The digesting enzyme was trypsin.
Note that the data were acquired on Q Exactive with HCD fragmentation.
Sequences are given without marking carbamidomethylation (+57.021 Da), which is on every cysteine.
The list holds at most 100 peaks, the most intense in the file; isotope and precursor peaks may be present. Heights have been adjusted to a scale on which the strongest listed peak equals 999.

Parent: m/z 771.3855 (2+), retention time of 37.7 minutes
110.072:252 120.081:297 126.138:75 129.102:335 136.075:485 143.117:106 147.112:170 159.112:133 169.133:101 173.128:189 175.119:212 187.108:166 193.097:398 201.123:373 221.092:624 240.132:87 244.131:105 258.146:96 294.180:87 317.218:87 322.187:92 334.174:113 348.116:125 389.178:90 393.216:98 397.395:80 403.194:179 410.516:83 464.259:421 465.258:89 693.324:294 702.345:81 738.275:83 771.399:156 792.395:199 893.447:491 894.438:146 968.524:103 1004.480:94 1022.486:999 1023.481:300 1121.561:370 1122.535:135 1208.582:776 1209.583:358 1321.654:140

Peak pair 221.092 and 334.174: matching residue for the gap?
The gap is 113.082, which matches leucine or isoleucine (L/I), residue mass 113.084.

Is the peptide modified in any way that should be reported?
The answer is no.

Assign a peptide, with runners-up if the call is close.
GYISVETVNDAAFR (0.99)

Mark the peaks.
imm(F) at 120.081, imm(Y) at 136.075, int SV-CO at 159.112, int IS-CO at 173.128, y1 at 175.119, int SV at 187.108, a2 at 193.097, int IS at 201.123, b2 at 221.092, y2 at 322.187, b3 at 334.174, y3 at 393.216, b4-H2O at 403.194, y4 at 464.259, y6 at 693.324, y7 at 792.395, y8 at 893.447, y9-H2O at 1004.480, y9 at 1022.486, y9 13C at 1023.481, y10 at 1121.561, y11 at 1208.582, y11 13C at 1209.583, y12 at 1321.654

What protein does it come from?
Cytidylate kinase (HMP0721_0230, E6MDZ7, Pseudoramibacter alactolyticus), residues 79 to 92.

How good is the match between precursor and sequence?
Calculated m/z 771.3834 implies an error of +2.8 ppm.

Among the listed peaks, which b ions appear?
b2 and b3.